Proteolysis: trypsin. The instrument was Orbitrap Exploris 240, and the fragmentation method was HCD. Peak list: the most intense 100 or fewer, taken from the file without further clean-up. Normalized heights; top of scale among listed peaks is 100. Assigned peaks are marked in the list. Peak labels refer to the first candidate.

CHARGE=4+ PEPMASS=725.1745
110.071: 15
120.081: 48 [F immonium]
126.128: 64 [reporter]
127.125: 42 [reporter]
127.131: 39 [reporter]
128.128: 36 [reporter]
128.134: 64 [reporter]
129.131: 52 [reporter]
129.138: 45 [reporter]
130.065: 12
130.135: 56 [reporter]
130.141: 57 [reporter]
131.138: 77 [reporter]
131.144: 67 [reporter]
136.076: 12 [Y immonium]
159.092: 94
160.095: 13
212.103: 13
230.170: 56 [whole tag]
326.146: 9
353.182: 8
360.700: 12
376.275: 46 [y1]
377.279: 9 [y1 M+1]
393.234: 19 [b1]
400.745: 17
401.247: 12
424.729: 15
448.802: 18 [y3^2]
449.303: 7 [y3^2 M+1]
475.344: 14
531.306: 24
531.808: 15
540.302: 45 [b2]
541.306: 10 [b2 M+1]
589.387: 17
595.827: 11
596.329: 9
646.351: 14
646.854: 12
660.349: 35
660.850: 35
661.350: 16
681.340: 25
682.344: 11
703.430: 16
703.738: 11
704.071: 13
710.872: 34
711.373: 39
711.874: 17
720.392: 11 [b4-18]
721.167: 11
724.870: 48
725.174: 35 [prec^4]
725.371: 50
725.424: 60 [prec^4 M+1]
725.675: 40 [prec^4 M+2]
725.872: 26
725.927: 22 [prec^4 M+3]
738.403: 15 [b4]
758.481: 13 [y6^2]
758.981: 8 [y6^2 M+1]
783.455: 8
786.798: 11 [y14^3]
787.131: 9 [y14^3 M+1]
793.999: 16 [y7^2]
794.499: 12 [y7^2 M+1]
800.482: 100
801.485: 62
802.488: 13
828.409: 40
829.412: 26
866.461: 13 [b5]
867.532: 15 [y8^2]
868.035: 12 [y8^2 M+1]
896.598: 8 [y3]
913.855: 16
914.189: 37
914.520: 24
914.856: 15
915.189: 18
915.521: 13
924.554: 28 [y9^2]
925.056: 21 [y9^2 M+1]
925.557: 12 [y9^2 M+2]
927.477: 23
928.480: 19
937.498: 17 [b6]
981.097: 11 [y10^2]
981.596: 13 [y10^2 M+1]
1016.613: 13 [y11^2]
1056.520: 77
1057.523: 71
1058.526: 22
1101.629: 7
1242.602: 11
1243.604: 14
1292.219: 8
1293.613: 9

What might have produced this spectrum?
(+229.16)-YFPTQALNFAFK(+229.16)DK(+229.16)YK(+229.16)
Confidence in the match: very high, 99%
Other contenders: none found

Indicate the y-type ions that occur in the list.
y1, y3, y6, y7, y8, y9, y10, y11 and y14.

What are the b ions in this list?
b1, b2, b4, b5 and b6.